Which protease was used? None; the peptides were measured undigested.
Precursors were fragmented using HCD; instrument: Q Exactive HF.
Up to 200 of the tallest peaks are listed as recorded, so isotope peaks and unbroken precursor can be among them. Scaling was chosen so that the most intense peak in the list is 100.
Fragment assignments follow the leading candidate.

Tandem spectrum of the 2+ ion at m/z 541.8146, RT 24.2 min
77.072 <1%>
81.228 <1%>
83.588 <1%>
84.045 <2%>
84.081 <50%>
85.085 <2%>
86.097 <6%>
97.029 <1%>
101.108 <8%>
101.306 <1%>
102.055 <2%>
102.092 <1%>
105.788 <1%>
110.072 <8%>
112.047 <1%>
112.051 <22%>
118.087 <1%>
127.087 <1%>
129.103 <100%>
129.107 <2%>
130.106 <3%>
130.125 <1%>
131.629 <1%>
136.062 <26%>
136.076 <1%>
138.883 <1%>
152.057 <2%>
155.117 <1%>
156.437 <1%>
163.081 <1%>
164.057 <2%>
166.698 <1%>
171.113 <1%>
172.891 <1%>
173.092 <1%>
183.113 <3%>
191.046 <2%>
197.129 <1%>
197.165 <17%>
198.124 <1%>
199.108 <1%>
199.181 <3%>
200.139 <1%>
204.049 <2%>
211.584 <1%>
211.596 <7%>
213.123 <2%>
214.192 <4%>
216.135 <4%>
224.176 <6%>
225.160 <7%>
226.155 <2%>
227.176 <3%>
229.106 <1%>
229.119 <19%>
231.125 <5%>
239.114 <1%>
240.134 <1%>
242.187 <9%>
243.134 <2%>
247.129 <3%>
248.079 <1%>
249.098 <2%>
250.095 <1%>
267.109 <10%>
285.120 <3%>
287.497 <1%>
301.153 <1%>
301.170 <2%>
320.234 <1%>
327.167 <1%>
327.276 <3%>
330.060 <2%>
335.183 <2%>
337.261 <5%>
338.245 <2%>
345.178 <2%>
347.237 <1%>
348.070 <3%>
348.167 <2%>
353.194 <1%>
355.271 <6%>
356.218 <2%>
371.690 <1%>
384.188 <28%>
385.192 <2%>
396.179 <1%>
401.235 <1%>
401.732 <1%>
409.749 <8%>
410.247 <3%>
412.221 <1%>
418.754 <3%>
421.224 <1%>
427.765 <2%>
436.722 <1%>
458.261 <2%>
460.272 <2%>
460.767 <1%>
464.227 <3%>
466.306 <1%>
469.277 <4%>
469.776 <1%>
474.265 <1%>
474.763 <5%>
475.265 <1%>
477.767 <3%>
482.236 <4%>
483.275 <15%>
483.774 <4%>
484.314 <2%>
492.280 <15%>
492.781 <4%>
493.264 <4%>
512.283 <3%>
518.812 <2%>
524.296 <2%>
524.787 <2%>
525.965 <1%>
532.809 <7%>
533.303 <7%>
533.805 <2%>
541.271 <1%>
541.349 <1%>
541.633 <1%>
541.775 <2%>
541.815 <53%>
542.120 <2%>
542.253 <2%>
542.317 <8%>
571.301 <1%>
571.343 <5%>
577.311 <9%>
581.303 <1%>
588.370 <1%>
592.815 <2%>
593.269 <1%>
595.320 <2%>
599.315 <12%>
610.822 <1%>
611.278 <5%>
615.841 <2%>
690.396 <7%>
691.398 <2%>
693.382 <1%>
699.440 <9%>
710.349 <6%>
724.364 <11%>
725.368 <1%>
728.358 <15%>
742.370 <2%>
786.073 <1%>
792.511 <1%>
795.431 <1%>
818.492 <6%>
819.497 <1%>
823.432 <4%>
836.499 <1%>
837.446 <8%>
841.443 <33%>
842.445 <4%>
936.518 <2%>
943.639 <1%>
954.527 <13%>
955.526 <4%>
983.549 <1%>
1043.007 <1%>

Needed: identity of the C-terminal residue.
Valine (V)

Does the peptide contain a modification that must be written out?
None to report.

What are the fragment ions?
541.815 p++, 84.081 imm K-NH3, 841.443 y7, 384.188 y3, 229.119 y2-H2O, 728.358 y6, 483.275 b8++, 954.527 y8, 599.315 y5, 267.109 int HE, 242.187 b2, 699.440 b6, 542.317 p++ M+1, 409.749 b7-H2O++, 110.072 imm H, 101.108 a1, 533.303 p-NH3++, 225.160 b2-NH3, 532.809 p-H2O++, 86.097 imm L/I, 355.271 b3, 818.492 b7-H2O, 224.176 b2-H2O, 710.349 y6-H2O, 337.261 b3-H2O, 571.343 b5, 474.763 b8-NH3++, 483.774 b8++ M+1, 842.445 y7 M+1, 216.135 int SK, 955.526 y8 M+1, 823.432 y7-H2O, 214.192 a2, 482.236 int ESKH, 199.181 int LI-CO, 418.754 b7++, 410.247 b7-H2O++ M+1, 247.129 y2, 327.276 a3, 512.283 y4, 227.176 int LI, 477.767 y8++, 335.183 int SKH-H2O, 533.805 p-NH3++ M+1, 84.045 imm E-H2O, 243.134 int IE, 458.261 int IESK, 936.518 y8-H2O, 484.314 b4, 85.085 imm K-NH3 M+1, 338.245 b3-NH3, 249.098 int HE-H2O, 385.192 y3 M+1, 102.055 imm E, 345.178 int ESK, 356.218 int LIE, 581.303 y5-H2O, 819.497 b7-H2O M+1, 836.499 b7, 353.194 int SKH, 118.087 y1, 412.221 y7-H2O++, 421.224 y7++, 474.265 b8-H2O++, 239.114 int HE-CO, 466.306 b4-H2O, 475.265 b8-NH3++ M+1, 198.124 int SK-H2O, 327.167 int ESK-H2O

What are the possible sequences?
KLIESKHEV - confident